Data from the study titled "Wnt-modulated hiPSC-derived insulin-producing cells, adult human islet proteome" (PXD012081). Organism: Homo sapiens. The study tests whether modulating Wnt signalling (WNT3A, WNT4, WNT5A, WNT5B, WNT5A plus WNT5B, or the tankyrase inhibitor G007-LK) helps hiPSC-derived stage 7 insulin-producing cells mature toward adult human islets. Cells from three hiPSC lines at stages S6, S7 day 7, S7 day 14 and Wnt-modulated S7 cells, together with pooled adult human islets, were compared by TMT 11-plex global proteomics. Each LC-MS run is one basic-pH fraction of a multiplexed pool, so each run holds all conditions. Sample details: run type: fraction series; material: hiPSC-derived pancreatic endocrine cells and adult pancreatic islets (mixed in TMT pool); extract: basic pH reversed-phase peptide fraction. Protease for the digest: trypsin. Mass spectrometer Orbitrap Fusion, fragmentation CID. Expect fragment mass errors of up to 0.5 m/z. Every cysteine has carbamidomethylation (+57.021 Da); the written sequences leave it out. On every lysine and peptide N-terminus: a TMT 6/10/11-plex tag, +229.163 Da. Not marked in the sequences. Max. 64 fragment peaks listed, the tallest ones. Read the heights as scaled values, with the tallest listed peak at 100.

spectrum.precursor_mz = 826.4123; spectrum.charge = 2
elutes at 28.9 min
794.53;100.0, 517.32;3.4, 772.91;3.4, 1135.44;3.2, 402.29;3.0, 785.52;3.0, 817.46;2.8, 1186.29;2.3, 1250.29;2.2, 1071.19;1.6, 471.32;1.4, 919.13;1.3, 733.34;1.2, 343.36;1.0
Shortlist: {"LQATM[Oxidation]ETDDNIR": "very likely"}
Calculated monoisotopic mass: 1650.8086 Da; Bond coverage: 5 of 11; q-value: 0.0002; Protein: Lipopolysaccharide-responsive and beige-like anchor protein (LRBA, P50851); Protein positions: 2772-2783; Species: Homo sapiens; Precursor neutral mass: 1650.810 Da; Order not shown by the fragments: A3-E6, T7-D8, N10-R12
Annotation:
y4 517.32
b8 1135.44
y3 402.29
parent-H2O++ 817.46
b2 471.32
y6 733.34
b1 343.36